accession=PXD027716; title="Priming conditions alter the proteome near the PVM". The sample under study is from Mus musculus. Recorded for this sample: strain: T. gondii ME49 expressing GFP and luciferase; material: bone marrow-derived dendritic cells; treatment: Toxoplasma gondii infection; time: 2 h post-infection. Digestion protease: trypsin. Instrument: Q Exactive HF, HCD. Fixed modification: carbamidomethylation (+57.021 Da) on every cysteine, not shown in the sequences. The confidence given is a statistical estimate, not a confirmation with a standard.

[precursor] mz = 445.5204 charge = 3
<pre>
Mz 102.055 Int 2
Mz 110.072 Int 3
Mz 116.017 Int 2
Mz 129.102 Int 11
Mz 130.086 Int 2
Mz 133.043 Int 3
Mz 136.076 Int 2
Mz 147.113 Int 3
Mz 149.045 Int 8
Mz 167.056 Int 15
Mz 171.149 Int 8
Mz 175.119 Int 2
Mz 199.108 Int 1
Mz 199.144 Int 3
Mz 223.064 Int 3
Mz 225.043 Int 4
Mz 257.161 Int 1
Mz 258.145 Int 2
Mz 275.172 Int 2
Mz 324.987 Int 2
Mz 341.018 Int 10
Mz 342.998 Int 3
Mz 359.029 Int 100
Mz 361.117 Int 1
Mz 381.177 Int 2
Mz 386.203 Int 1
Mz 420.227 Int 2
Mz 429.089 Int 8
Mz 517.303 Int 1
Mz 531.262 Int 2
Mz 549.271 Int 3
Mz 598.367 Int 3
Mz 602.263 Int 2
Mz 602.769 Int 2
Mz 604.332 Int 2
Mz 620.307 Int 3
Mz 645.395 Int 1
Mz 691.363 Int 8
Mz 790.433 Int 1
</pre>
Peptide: DNHTSCAECLK, probability 90%
Mods: only the fixed ones
Formula: C51H83N17O21S2
Explained intensity: 14%
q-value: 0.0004
From protein: Integrin beta-2 (Itgb2, P11835)
Protein positions: 625-635
Taxon: Mus musculus
Peak labels: {"147.113": "y1", "420.227": "y3", "549.271": "y4", "620.307": "y5", "129.102": "y1-H2O", "130.086": "y1-NH3", "531.262": "y4-H2O", "102.055": "imm(E)", "110.072": "imm(H)", "133.043": "imm(C(cam))"}